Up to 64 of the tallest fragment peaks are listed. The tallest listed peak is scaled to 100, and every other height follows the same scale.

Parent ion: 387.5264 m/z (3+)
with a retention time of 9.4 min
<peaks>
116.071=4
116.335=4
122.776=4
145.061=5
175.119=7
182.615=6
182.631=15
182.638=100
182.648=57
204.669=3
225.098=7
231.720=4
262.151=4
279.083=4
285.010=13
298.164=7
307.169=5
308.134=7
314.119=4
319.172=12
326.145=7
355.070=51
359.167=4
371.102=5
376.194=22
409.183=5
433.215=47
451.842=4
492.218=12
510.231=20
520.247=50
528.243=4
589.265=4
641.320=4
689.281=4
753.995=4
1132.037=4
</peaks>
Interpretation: TSHTTISGGGSR
Match confidence: 99%
Alternatives: -
PTMs: none
Formula: C45H77N17O19
Error: -0.7 ppm
Share of listed intensity explained: 37%
Backbone bonds with an ion: 8 of 11
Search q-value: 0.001
Peptide ends: one end was not made by the enzyme
Assignments:
<peaks>
116.071=4 <n/a>
116.335=4 <n/a>
122.776=4 <n/a>
145.061=5 <n/a>
175.119=7 <y1>
182.615=6 <n/a>
182.631=15 <n/a>
182.638=100 <n/a>
182.648=57 <n/a>
204.669=3 <n/a>
225.098=7 <n/a>
231.720=4 <n/a>
262.151=4 <y2>
279.083=4 <n/a>
285.010=13 <n/a>
298.164=7 <n/a>
307.169=5 <n/a>
308.134=7 <b3-H2O>
314.119=4 <n/a>
319.172=12 <y3>
326.145=7 <b3>
355.070=51 <n/a>
359.167=4 <y4-NH3>
371.102=5 <n/a>
376.194=22 <y4>
409.183=5 <b4-H2O>
433.215=47 <y5>
451.842=4 <n/a>
492.218=12 <n/a>
510.231=20 <b5-H2O>
520.247=50 <y6>
528.243=4 <b5>
589.265=4 <n/a>
641.320=4 <b6>
689.281=4 <n/a>
753.995=4 <n/a>
1132.037=4 <n/a>
</peaks>

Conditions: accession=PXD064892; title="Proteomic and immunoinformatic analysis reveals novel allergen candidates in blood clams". Digestion protease: trypsin. MS/MS acquired on Orbitrap Exploris 240.